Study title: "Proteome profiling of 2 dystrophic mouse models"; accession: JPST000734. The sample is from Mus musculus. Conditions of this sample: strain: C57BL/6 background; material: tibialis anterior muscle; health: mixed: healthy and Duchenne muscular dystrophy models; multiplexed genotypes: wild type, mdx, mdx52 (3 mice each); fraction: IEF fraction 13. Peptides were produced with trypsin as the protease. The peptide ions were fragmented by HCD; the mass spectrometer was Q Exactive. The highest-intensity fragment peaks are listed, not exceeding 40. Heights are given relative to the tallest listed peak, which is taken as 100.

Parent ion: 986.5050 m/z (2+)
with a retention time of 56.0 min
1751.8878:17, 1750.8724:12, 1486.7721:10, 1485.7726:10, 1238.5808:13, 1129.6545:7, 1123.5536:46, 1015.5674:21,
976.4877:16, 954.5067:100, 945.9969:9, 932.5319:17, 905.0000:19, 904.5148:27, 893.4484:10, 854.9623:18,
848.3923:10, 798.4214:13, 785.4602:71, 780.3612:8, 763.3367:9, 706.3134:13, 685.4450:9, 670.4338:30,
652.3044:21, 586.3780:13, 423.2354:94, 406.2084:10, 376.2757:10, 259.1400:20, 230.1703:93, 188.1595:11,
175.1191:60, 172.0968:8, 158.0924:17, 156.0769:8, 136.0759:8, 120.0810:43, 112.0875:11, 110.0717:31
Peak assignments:
y1 +R: 175.1191
y3 +FT: 423.2354
y6 +GGD: 652.3044
y7 +Q: 780.3612
y8 +I: 893.4484
b3 +[TMT6plex]-VIK[Succinyl]: 670.4338
b4 +D: 785.4602
b5 +F: 932.5319
y1-NH3: 158.0924
y2-NH3: 259.1400
y3-NH3: 406.2084
y7-NH3: 763.3367
y9-CH4SO: 976.4877
y10-CH4SO: 1123.5536
y11-CH4SO: 1238.5808
b6-CH4SO: 1015.5674
b11-CH4SO: 1485.7726
precursor-CH4SO++: 954.5067
imm(R-NH3): 112.0875
imm(F): 120.0810
tag ion: 230.1703
b11-CH4SO isotope: 1486.7721
Top hit: [TMT6plex]-VIK[Succinyl]DFM[Oxidation]IQGGDFTR
Conf.: fairly high, 90%
Other possibilities: n/a
Modifications: a TMT 6/10/11-plex tag on the N-terminus, succinylation on K3 and oxidation on M6
Chemical formula: C85[13C]4H139N20[15N]O27S
Monoisotopic mass: 1970.9975 Da
Matched intensity: 75%
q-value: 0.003
Protein match: Peptidyl-prolyl cis-trans isomerase B (Ppib, P24369)
Residues: 96-109
Taxon: Mus musculus
Order not shown by the fragments: V1-K3, G9-D11, F12-T13